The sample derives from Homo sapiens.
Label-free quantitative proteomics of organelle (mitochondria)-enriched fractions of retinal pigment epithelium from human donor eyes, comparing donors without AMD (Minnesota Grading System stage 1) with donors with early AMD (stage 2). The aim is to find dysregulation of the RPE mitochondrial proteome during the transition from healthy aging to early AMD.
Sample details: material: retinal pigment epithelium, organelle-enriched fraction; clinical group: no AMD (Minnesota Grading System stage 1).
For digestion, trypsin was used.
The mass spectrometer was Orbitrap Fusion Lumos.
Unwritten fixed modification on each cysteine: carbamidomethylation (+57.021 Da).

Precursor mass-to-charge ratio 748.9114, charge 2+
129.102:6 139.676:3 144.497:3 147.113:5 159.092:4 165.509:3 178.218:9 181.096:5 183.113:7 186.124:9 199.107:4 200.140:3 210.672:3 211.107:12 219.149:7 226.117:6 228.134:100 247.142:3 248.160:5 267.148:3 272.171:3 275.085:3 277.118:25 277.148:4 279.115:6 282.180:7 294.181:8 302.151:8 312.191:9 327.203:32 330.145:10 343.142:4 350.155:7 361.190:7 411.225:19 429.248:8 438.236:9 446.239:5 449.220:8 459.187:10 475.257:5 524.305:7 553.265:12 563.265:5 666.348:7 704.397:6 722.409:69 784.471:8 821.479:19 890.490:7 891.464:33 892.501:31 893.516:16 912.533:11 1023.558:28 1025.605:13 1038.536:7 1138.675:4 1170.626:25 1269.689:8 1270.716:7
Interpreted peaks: 147.113 is y1, 248.160 is y2, 411.225 is y3, 524.305 is y4, 722.409 is y6, 821.479 is y7, 1023.558 is y9, 1170.626 is y10, 1269.689 is y11, 228.134 is b2, 327.203 is b3, 129.102 is y1-H2O, 704.397 is y6-H2O, 211.107 is b2-NH3, 200.140 is a2, 181.096 is internal PT-H2O, 199.107 is internal PT, 279.115 is internal FM, 294.181 is internal PTI-H2O, 302.151 is internal MAV, 312.191 is internal PTI, 350.155 is internal FMA, 361.190 is internal NVF, 449.220 is internal VFMA, 475.257 is internal PTIY
Sequence: INVFMAVPTIYTK 99%
Modifications: none; Monoisotopic mass: 1495.8109 Da; Error: -1.8 ppm; Intensity explained: 57%; Cleavages seen: 9 of 12; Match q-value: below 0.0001; Neutral mass: 1495.808 Da; Stretches of unproven order: I1-N2, M5-A6, P8-T9